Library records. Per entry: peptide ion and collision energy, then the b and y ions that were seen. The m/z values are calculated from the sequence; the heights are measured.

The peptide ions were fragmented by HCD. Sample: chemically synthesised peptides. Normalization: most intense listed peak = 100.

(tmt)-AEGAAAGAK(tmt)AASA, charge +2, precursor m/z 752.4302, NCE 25
[301.207] 29 = b1
[430.250] 48 = b2
[487.271] 9 = b3
[558.308] 24 = b4
[593.353] 59 = b9++
[628.872] 57 = b10++
[664.390] 100 = b11++
[676.419] 14 = y5
[700.383] 29 = b6
[707.906] 70 = b12++
[747.456] 6 = y6
[757.404] 11 = b7
[804.478] 30 = y7
[828.441] 7 = b8
[875.515] 28 = y8
[946.552] 13 = y9
[1017.589] 5 = y10
[1074.610] 22 = y11
[1203.653] 15 = y12

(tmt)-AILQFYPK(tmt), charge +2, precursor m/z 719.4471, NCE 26
[301.207] 28 = b1
[376.276] 11 = y1
[414.291] 45 = b2
[473.328] 100 = y2
[527.375] 41 = b3
[636.392] 40 = y3
[655.434] 42 = b4
[783.460] 37 = y4
[802.502] 40 = b5
[911.519] 29 = y5
[965.566] 64 = b6
[1024.603] 41 = y6
[1137.687] 19 = y7

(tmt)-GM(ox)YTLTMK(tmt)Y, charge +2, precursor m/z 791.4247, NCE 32
[287.192] 31 = b1
[434.227] 18 = b2
[539.339] 64 = y2
[597.290] 9 = b3
[670.380] 64 = y3
[698.338] 23 = b4
[700.888] 59 = b8++
[771.427] 100 = y4
[811.422] 22 = b5
[884.511] 93 = y5
[912.470] 29 = b6
[985.559] 68 = y6
[1043.510] 16 = b7
[1148.622] 52 = y7

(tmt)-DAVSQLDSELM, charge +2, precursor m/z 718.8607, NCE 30
[150.058] 15 = y1
[263.142] 52 = y2
[345.197] 14 = b1
[416.234] 9 = b2
[515.303] 74 = b3
[602.335] 26 = b4
[730.393] 100 = b5
[843.477] 33 = b6
[958.504] 59 = b7
[1045.536] 12 = b8
[1174.579] 70 = b9

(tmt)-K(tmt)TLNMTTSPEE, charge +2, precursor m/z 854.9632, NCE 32
[148.060] 1 = y1
[277.103] 9 = y2
[374.156] 100 = y3
[461.188] 18 = y4
[523.825] 32 = b5++
[574.349] 58 = b6++
[587.428] 16 = b1
[624.873] 57 = b7++
[668.389] 55 = b8++
[688.476] 7 = b2
[781.437] 17 = b10++
[801.560] 8 = b3
[915.603] 18 = b4
[1046.643] 13 = b5
[1147.691] 15 = b6
[1248.739] 14 = b7
[1335.771] 17 = b8

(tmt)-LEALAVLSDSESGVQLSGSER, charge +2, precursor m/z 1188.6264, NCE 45
[175.119] 27 = y1
[304.162] 4 = y2
[343.254] 43 = b1
[391.194] 4 = y3
[448.215] 6 = y4
[472.297] 100 = b2
[535.247] 8 = y5
[543.334] 81 = b3
[648.331] 5 = y6
[656.418] 63 = b4
[727.455] 58 = b5
[776.390] 4 = y7
[826.524] 25 = b6
[875.458] 3 = y8
[932.480] 7 = y9
[939.608] 7 = b7
[1019.512] 13 = y10
[1026.640] 1 = b8
[1141.667] 3 = b9
[1148.554] 3 = y11
[1235.586] 30 = y12
[1350.613] 2 = y13
[1357.741] 1 = b11
[1437.645] 5 = y14
[1550.729] 4 = y15
[1649.798] 3 = y16
[1720.835] 2 = y17
[1904.956] 1 = y19

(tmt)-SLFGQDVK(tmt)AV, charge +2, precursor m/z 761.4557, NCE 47
[317.202] 100 = b1
[430.286] 51 = b2
[546.381] 20 = y3
[577.355] 22 = b3
[634.376] 12 = b4
[645.450] 14 = y4
[760.477] 4 = y5
[762.435] 8 = b5
[877.462] 43 = b6
[945.557] 3 = y7
[976.530] 5 = b7

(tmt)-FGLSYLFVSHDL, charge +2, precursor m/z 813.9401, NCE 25
[377.239] 4 = b1
[384.188] 33 = y3
[471.220] 52 = y4
[547.344] 5 = b3
[570.288] 14 = y5
[690.879] 26 = b10++
[717.357] 7 = y6
[748.393] 100 = b11++
[797.440] 9 = b5
[910.524] 21 = b6
[1057.592] 20 = b7
[1156.660] 35 = b8
[1243.692] 22 = b9

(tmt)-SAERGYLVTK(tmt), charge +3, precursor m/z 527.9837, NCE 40
[239.165] 1 = y2++
[317.202] 10 = b1
[337.195] 18 = b4++
[365.706] 6 = b5++
[376.276] 100 = y1
[388.239] 12 = b2
[447.238] 8 = b6++
[477.323] 84 = y2
[503.780] 12 = b7++
[517.282] 21 = b3
[533.335] 11 = y7++
[553.314] 10 = b8++
[576.392] 57 = y3
[597.856] 2 = y8++
[603.838] 7 = b9++
[633.374] 5 = y9++
[673.383] 4 = b4
[689.476] 23 = y4
[730.405] 2 = b5
[852.539] 5 = y5
[893.468] 3 = b6
[909.561] 16 = y6
[1006.552] 8 = b7
[1105.620] 5 = b8
[1206.668] 3 = b9

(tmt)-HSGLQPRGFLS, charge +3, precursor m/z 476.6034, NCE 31
[106.050] 31 = y1
[184.118] 2 = b1++
[219.134] 6 = y2
[227.634] 4 = b2++
[256.145] 16 = b3++
[312.687] 10 = b4++
[338.692] 2 = y6++
[367.229] 11 = b1
[376.716] 18 = b5++
[454.261] 3 = b2
[503.293] 3 = b7++
[511.283] 22 = b3
[531.804] 10 = b8++
[579.325] 1 = y5
[605.338] 100 = b9++
[624.367] 21 = b4
[661.880] 32 = b10++
[676.378] 36 = y6
[752.425] 3 = b5
[804.436] 5 = y7

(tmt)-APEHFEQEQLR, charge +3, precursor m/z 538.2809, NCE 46
[175.119] 25 = y1
[288.203] 5 = y2
[301.207] 68 = b1
[332.684] 29 = b4++
[398.260] 12 = b2
[406.219] 2 = b5++
[416.262] 11 = y3
[470.740] 4 = b6++
[527.303] 100 = b3
[534.769] 1 = b7++
[545.304] 6 = y4
[664.362] 8 = b4
[673.363] 12 = y5
[802.405] 12 = y6
[949.474] 10 = y7

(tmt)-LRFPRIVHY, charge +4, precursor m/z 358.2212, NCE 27
[182.081] 44 = y1
[250.181] 14 = b2++
[300.531] 19 = b5+++
[319.140] 5 = y2
[323.716] 5 = b3++
[338.225] 14 = b6+++
[343.254] 3 = b1
[371.248] 31 = b7+++
[392.727] 5 = y6++
[416.935] 100 = b8+++
[418.208] 2 = y3
[450.292] 20 = b5++
[466.261] 3 = y7++
[506.835] 11 = b6++
[531.293] 1 = y4
[556.369] 53 = b7++

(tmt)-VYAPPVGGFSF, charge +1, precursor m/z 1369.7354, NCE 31
[329.239] 19 = b1
[492.302] 45 = b2
[563.339] 75 = b3
[660.392] 9 = b4
[710.351] 11 = y7
[807.404] 100 = y8
[856.513] 7 = b6
[878.441] 3 = y9
[913.534] 4 = b7
[970.556] 3 = b8
[1117.624] 3 = b9
[1204.656] 2 = b10

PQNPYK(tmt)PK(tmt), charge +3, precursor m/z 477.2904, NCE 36
[226.119] 34 = b2
[237.168] 2 = y2++
[340.162] 13 = b3
[376.276] 18 = y1
[415.797] 11 = y3++
[473.328] 57 = y2
[497.328] 14 = y4++
[545.855] 100 = y5++
[602.876] 51 = y6++
[666.906] 7 = y7++
[830.586] 1 = y3
[993.650] 1 = y4
[1090.703] 1 = y5